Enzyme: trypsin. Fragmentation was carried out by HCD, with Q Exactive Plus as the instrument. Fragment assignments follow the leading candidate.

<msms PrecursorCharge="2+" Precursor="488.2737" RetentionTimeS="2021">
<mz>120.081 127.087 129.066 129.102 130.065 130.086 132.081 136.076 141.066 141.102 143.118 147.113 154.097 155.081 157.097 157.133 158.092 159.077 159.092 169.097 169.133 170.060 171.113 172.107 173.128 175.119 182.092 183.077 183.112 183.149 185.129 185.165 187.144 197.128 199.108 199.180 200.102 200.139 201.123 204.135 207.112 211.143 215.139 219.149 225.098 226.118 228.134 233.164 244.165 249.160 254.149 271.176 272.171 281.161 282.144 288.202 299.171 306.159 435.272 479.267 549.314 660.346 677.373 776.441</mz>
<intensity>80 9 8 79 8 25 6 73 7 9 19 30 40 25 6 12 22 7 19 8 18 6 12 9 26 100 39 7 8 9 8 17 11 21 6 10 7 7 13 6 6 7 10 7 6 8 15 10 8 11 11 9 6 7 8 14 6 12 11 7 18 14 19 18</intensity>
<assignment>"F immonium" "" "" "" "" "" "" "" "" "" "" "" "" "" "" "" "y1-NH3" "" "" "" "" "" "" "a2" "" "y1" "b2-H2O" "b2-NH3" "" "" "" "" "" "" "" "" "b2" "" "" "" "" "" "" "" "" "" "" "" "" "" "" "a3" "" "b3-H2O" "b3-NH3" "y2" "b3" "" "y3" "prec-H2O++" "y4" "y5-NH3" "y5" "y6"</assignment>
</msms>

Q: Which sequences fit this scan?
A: QAVQNFLR [99%]

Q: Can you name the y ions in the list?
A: y1, y2, y3, y4, y5 and y6.

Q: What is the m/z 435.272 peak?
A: mz=435.272; ion=y3; description=the last 3 residues (FLR), charge 1+

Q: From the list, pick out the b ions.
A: b2 and b3.

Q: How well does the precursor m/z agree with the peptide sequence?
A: m/z (calc) = 488.2722; error = +3.2 ppm.